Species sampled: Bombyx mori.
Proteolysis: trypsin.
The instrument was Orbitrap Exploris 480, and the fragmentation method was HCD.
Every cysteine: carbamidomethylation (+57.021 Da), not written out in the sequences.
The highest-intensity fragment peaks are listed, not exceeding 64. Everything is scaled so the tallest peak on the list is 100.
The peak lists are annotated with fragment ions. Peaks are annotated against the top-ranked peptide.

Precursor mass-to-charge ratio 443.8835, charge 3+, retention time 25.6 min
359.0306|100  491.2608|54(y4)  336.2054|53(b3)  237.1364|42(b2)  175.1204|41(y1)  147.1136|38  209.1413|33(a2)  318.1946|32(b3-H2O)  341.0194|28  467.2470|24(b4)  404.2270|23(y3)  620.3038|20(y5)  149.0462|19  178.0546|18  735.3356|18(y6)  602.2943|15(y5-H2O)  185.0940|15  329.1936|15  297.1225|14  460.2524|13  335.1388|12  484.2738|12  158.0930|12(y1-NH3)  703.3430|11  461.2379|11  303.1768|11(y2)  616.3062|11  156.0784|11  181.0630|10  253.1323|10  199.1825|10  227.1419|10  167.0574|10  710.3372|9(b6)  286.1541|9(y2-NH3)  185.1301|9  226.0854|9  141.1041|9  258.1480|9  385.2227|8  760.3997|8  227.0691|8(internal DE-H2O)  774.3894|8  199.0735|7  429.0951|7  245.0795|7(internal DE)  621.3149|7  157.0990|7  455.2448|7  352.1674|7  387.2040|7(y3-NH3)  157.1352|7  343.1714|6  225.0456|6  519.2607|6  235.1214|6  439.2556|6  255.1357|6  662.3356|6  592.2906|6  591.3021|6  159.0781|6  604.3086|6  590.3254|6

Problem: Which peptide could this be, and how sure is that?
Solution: {"HVVMQDESTQR": 0.99}